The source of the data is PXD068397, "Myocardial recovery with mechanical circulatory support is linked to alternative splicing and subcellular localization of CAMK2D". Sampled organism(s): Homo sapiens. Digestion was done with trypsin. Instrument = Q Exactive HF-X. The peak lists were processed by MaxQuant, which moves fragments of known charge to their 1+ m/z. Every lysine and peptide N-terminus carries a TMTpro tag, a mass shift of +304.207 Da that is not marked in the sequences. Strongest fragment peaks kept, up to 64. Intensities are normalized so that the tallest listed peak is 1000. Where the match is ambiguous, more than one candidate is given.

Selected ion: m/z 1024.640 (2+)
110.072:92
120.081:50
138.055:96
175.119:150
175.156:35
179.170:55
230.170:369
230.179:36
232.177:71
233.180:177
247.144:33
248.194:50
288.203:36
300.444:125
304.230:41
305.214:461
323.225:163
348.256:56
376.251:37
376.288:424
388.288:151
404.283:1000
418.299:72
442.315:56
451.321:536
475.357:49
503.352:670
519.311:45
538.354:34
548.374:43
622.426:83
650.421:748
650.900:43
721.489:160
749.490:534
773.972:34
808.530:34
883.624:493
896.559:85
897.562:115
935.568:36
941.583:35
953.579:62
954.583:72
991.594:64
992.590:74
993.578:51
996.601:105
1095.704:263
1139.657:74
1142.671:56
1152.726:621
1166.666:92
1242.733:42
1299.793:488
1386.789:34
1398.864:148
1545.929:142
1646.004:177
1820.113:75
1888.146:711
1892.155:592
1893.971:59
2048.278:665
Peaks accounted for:
  120.081 imm F
  247.144 internal VF
  305.214 tag ion
  376.288 a(1)
  404.283 b(1)
  451.321 y(1)
  475.357 a(2)
  503.352 b(2)
  622.426 a(3)
  650.421 b(3)
  721.489 a(4)
  749.490 b(4)
  883.624 y(2)
  896.559 b(5)
  935.568 b(6)-H2O
  953.579 b(6)
  954.583 b(6) M+1
  1095.704 y(4)
  1152.726 y(5)
  1299.793 y(6)
  1398.864 y(7)
  1545.929 y(8)
  2048.278 precursor
Candidate sequences:
- VVFVFGPDKK, 99%
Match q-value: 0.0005
Protein: Peroxiredoxin-6 (PRDX6, P30041)
Residues the ladder does not order: P7-D8